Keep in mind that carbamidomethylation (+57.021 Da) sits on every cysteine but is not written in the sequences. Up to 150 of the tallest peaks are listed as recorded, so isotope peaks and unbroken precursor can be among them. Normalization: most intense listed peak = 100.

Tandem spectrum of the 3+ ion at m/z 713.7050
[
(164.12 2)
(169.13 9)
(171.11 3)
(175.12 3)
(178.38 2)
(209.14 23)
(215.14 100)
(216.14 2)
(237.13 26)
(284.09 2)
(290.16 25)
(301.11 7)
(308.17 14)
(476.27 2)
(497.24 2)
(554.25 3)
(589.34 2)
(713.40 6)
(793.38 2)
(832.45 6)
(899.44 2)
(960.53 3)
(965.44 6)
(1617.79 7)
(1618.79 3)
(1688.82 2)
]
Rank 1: HVAPALGWKPNAEGPVQGDPV
Estimated confidence: 90%
Mods: none | Error: +1.1 ppm | Share of listed intensity explained: 81% | Bonds covered: 7 of 20 | Neutral mass: 2138.093 Da
Fragment assignments: 171.11 int(VA), 209.14 a2, 215.14 y2, 216.14 y2 isotope, 237.13 b2, 290.16 b3-H2O, 301.11 int(QGD), 308.17 b3, 476.27 b5, 497.24 y5-H2O, 589.34 b6, 832.45 b8, 960.53 b9

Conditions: The sample comes from Microbacterium sp. Recorded for this sample: strain: HG3. Proteins were digested with trypsin. The peptides were measured on Q Exactive HF.